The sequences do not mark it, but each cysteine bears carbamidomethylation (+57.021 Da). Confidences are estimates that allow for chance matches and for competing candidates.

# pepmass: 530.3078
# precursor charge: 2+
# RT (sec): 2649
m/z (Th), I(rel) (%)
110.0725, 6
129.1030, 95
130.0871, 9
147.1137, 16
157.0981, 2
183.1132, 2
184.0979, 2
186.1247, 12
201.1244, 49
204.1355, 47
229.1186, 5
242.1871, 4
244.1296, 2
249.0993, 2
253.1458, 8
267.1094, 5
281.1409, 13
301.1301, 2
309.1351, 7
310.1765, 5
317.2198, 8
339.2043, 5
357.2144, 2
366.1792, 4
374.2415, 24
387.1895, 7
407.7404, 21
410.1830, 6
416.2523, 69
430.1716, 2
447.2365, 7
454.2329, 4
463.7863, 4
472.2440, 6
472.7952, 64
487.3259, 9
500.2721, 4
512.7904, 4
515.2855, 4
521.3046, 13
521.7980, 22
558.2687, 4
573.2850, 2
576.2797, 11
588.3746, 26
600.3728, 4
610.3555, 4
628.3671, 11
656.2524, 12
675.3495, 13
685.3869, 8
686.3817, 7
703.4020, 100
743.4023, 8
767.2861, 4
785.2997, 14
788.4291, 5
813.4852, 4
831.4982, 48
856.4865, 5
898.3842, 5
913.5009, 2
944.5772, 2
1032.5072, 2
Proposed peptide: N(deam)LKDTLGLGK
Confidence in the match: 50%
Alternative assignments: N(deam)LKDTLGIGK [50%]
The I/L forms fit the peaks equally well.
Marked peaks (best match): 703.4020 = y7 | 129.1030 = y1-H2O | 416.2523 = y8²⁺ | 472.7952 = y9²⁺ | 201.1244 = a2 | 831.4982 = y8 | 204.1355 = y2 | 588.3746 = y6 | 374.2415 = y4 | 521.7980 = precursor-NH3²⁺ | 407.7404 = y8-NH3²⁺ | 147.1137 = y1 | 521.3046 = precursor-H2O²⁺ | 186.1247 = y2-H2O | 487.3259 = y5 | 130.0871 = y1-NH3 | 317.2198 = y3 | 685.3869 = y7-H2O | 743.4023 = b7 | 387.1895 = int. DTLG | 686.3817 = b6 | 472.2440 = b4 | 229.1186 = b2 | 339.2043 = b3-H2O | 856.4865 = b8 | 813.4852 = y8-H2O | 242.1871 = int. LK | 454.2329 = b4-H2O | 463.7863 = y9-H2O²⁺ | 944.5772 = y9 | 913.5009 = b9 | 244.1296 = int. KD | 573.2850 = b5 | 357.2144 = b3

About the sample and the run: The material is from Homo sapiens. The proteins had been digested by trypsin. The fragments were produced by HCD.